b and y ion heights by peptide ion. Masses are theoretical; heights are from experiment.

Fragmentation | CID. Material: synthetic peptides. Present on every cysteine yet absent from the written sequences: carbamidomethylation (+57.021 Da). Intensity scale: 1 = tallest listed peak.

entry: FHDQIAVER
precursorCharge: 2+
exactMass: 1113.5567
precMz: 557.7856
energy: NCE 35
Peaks
830.437 [1.000](y7) 484.251 [0.700](y8²⁺) 285.135 [0.530](b2) 715.410 [0.330](y6) 474.267 [0.300](y4) 400.162 [0.170](b3) 587.351 [0.160](y5) 641.304 [0.150](b5)
528.220 [0.130](b4) 403.230 [0.100](y3) 811.410 [0.090](b7) 940.452 [0.090](b8) 712.341 [0.080](b6) 175.119 [0.070](y1) 304.162 [0.070](y2) 358.208 [0.050](y6²⁺)
470.730 [0.050](b8²⁺) 415.722 [0.040](y7²⁺) 967.496 [0.030](y8) 356.674 [0.020](b6²⁺) 406.208 [0.020](b7²⁺) 294.179 [0.010](y5²⁺)

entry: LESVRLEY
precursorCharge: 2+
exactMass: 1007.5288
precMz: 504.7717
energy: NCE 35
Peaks
766.409 [1.000](y6) 243.134 [0.510](b2) 827.462 [0.420](b7) 414.235 [0.270](b7²⁺) 182.081 [0.140](y1) 585.336 [0.120](b5) 580.309 [0.110](y4) 679.377 [0.080](y5)
698.420 [0.080](b6) 293.171 [0.060](b5²⁺) 895.452 [0.050](y7) 330.166 [0.040](b3) 424.208 [0.040](y3) 383.708 [0.030](y6²⁺) 311.124 [0.020](y2) 429.234 [0.010](b4)

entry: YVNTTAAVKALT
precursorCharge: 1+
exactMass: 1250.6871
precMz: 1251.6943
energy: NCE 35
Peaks
1132.636 [1.000](b11) 1019.552 [0.590](b10) 820.420 [0.160](b8) 721.352 [0.070](b7) 948.515 [0.030](b9) 432.282 [0.020](y4) 531.350 [0.020](y5) 602.387 [0.020](y6)
650.314 [0.020](b6) 774.472 [0.020](y8) 989.563 [0.020](y10) 875.520 [0.010](y9) 1088.631 [0.010](y11)

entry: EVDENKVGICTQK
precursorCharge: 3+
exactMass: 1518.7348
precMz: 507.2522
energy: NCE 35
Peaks
706.355 [1.000](y6) 646.319 [0.530](y11²⁺) 536.250 [0.430](y4) 524.284 [0.370](y9²⁺) 353.681 [0.330](y6²⁺) 588.806 [0.180](y10²⁺) 467.263 [0.140](y8²⁺) 403.215 [0.130](y7²⁺)
649.334 [0.120](y5) 376.219 [0.110](y3) 268.628 [0.080](y4²⁺) 325.171 [0.060](y5²⁺) 229.118 [0.030](b2) 492.753 [0.030](b9²⁺) 805.424 [0.020](y7)

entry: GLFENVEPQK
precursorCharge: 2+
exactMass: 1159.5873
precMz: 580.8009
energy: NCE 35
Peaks
372.224 [1.000](y3) 495.748 [0.850](y8²⁺) 501.267 [0.850](y4) 789.378 [0.550](b7) 660.335 [0.530](b6) 714.378 [0.290](y6) 843.421 [0.240](y7) 990.489 [0.200](y8)
1014.489 [0.200](b9) 600.335 [0.140](y5) 447.224 [0.120](b4) 561.267 [0.090](b5) 318.181 [0.080](b3) 886.430 [0.020](b8) 171.113 [0.010](b2)

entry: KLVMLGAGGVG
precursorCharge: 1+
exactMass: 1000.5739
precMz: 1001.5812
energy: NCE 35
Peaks
926.549 [1.000](b10) 713.438 [0.190](b7) 827.481 [0.180](b9) 585.379 [0.140](b5) 770.459 [0.120](b8) 642.401 [0.060](b6) 661.334 [0.040](y8) 472.295 [0.030](b4)
530.293 [0.020](y7) 760.402 [0.010](y9)

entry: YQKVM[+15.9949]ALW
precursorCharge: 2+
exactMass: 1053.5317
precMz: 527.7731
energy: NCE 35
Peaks
519.293 [1.000](b4) 850.449 [0.958](b7) 205.097 [0.569](y1) 763.417 [0.472](y6) 425.728 [0.319](b7²⁺) 292.129 [0.264](b2) 635.322 [0.125](y5) 666.328 [0.125](b5)
318.181 [0.111](y2) 737.365 [0.111](b6) 420.224 [0.083](b3) 382.212 [0.069](y6²⁺) 446.241 [0.069](y7²⁺) 389.218 [0.056](y3) 369.186 [0.042](b6²⁺) 333.668 [0.028](b5²⁺)
536.254 [0.028](y4) 891.476 [0.028](y7)

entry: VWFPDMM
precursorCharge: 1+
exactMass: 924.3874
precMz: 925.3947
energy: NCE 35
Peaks
493.179 [1.000](y4) 640.247 [0.730](y5) 776.344 [0.590](b6) 281.099 [0.030](y2) 645.303 [0.030](b5) 826.326 [0.030](y6) 433.223 [0.020](b3) 530.276 [0.020](b4)

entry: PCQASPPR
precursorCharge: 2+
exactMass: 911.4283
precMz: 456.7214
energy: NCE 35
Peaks
655.352 [1.000](y6) 527.294 [0.600](y5) 369.224 [0.520](y3) 258.091 [0.450](b2) 386.149 [0.260](b3) 408.195 [0.190](y7²⁺) 544.218 [0.170](b5) 815.383 [0.140](y7)
272.172 [0.110](y2) 175.119 [0.090](y1) 264.150 [0.050](y5²⁺) 641.271 [0.030](b6) 328.180 [0.020](y6²⁺) 738.324 [0.010](b7)

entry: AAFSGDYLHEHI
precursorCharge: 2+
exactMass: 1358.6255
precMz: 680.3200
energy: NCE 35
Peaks
609.283 [1.000](y10²⁺) 614.773 [0.440](b11²⁺) 535.262 [0.410](y4) 983.458 [0.300](y8) 1070.490 [0.280](y9) 811.410 [0.210](y6) 644.801 [0.150](y11²⁺) 648.346 [0.150](y5)
926.437 [0.110](y7) 962.437 [0.090](b9) 825.378 [0.080](b8) 549.230 [0.070](b6) 269.161 [0.060](y2) 492.233 [0.060](y8²⁺) 1091.479 [0.060](b10) 1217.559 [0.060](y10)
398.203 [0.050](y3) 290.150 [0.040](b3) 377.182 [0.040](b4) 712.294 [0.040](b7) 546.243 [0.020](b10²⁺) 1228.538 [0.020](b11) 406.208 [0.010](y6²⁺) 434.203 [0.010](b5)

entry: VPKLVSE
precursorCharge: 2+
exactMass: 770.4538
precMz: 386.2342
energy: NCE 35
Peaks
336.700 [1.000](y6²⁺) 672.393 [0.390](y6) 575.340 [0.160](y5) 537.376 [0.120](b5) 235.092 [0.110](y2) 624.408 [0.090](b6) 148.060 [0.060](y1) 197.128 [0.040](b2)
447.245 [0.040](y4) 438.307 [0.030](b4)

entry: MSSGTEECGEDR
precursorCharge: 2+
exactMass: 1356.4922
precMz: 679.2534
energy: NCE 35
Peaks
570.217 [1.000](y10²⁺) 765.283 [0.645](y6) 636.241 [0.592](y5) 894.326 [0.579](y7) 1139.427 [0.421](y10) 476.210 [0.342](y4) 1052.395 [0.329](y9) 613.733 [0.290](y11²⁺)
995.373 [0.237](y8) 290.146 [0.171](y2) 1226.459 [0.145](y11) 593.224 [0.092](b6) 1068.361 [0.092](b10) 722.266 [0.079](b7) 882.297 [0.079](b8) 1183.388 [0.079](b11)
526.701 [0.066](y9²⁺) 219.080 [0.053](b2) 419.188 [0.053](y3) 363.133 [0.039](b4) 464.181 [0.039](b5) 498.190 [0.039](y8²⁺) 306.112 [0.026](b3) 447.667 [0.026](y7²⁺)
939.318 [0.026](b9)

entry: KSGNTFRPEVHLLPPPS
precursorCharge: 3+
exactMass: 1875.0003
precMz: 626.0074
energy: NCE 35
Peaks
740.407 [1.000](b13²⁺) 397.208 [0.492](y4) 788.933 [0.134](b14²⁺) 837.460 [0.104](b15²⁺) 300.155 [0.075](y3) 683.865 [0.045](b12²⁺) 874.460 [0.045](y16²⁺) 203.103 [0.030](y2)
494.777 [0.030](y9²⁺) 558.793 [0.030](b10²⁺) 510.292 [0.015](y5)

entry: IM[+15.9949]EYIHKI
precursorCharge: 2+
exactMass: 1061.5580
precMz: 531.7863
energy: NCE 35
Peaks
466.239 [1.000](b7²⁺) 475.244 [0.760](y7²⁺) 802.446 [0.540](y6) 803.376 [0.450](b6) 260.197 [0.200](y2) 397.256 [0.200](y3) 261.127 [0.130](b2) 673.403 [0.130](y5)
390.169 [0.100](b3) 510.340 [0.100](y4) 553.233 [0.090](b4) 666.317 [0.070](b5) 949.481 [0.070](y7) 401.727 [0.050](y6²⁺) 931.471 [0.030](b7) 402.191 [0.020](b6²⁺)